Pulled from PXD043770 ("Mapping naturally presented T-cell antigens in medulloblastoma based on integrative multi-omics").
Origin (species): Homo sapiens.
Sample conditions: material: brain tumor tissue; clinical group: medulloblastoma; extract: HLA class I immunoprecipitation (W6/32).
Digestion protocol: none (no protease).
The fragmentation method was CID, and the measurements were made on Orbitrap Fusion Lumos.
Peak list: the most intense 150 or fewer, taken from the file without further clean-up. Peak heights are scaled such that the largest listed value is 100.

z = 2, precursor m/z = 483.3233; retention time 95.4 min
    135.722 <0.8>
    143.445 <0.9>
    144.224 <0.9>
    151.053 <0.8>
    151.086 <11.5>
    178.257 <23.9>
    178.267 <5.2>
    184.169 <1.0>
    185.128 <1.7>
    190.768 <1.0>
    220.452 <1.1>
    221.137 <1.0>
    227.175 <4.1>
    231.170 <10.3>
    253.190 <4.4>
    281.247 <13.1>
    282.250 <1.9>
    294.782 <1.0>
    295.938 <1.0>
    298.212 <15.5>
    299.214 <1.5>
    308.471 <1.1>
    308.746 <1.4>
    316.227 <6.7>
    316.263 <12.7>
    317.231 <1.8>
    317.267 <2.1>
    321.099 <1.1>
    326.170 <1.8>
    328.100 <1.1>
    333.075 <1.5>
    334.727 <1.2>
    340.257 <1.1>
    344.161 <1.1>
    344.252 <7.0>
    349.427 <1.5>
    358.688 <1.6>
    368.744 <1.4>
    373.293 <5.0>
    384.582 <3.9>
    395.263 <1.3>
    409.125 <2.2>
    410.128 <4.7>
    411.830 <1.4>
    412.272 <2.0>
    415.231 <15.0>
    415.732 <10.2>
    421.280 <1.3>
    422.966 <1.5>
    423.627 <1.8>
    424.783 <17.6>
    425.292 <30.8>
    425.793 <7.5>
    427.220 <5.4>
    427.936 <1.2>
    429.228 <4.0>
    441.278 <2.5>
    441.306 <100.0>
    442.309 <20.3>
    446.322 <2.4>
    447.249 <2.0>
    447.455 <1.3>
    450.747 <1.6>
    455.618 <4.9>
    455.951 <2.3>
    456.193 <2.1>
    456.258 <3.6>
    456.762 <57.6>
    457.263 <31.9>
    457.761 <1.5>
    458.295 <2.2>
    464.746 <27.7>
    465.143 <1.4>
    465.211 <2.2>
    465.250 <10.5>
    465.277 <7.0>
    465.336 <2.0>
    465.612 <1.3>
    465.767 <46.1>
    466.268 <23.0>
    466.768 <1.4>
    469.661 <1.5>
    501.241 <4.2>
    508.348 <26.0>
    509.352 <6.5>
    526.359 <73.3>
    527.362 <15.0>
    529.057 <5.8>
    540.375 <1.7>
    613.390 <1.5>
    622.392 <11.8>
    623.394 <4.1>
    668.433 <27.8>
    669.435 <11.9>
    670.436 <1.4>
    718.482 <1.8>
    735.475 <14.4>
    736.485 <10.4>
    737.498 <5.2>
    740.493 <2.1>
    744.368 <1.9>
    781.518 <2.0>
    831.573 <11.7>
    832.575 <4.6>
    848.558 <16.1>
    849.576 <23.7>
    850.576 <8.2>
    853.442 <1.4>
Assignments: 185.128 b2 | 231.170 y2 | 298.212 b3 | 299.214 b3 M+1 | 344.252 y3 | 395.263 b4 | 458.295 y4 | 508.348 b5 | 509.352 b5 M+1 | 622.392 b6 | 623.394 b6 M+1 | 668.433 y6 | 669.435 y6 M+1 | 670.436 y6 M+2 | 735.475 b7 | 736.485 b7 M+1 | 781.518 y7 | 848.558 b8
Best hit: ALLPLNILV
How sure: 99%
PTMs: none
Theoretical neutral mass: 964.6321 Da
Precursor mass error: -0.1 ppm
Share of listed intensity explained: 19%
Bonds covered: 7 of 8
Organism: Homo sapiens
Measured neutral mass: 964.632 Da
Likely also present: ILLSVPLLV, charge 2, m/z 483.83; its peaks: 227.175 b2 | 340.257 b3 | 441.306 y4 | 526.359 b5 | 540.375 y5 | 740.493 y7 | 849.576 b8